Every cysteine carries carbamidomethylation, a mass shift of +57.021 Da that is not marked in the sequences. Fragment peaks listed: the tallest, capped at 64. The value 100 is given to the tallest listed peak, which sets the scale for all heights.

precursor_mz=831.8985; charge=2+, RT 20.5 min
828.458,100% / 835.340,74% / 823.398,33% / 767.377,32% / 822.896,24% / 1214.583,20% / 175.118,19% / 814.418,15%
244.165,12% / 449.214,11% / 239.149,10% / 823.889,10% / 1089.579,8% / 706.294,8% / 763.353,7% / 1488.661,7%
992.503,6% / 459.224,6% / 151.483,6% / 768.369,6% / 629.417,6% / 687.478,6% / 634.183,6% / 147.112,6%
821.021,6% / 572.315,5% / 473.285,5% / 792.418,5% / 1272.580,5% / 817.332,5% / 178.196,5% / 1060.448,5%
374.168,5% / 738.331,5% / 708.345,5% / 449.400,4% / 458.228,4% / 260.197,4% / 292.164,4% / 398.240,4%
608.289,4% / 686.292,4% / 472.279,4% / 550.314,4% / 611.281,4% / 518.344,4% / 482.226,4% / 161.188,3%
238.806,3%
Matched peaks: no assignments
ID: no reliable match
Measured neutral mass: 1661.782 Da

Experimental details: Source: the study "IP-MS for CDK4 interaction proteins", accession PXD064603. In terms of species, the sample is from Homo sapiens. The sample: strain: HEK-293T; material: cells; genotype: Flag-CDK4 overexpression; treatment: anti-Flag immunoprecipitation; time: 48 h after transfection; extract: Flag M2-agarose pull-down, SDS-PAGE. Enzymatic digestion was performed using trypsin. The fragmentation method was HCD, and the measurements were made on Orbitrap Fusion Lumos.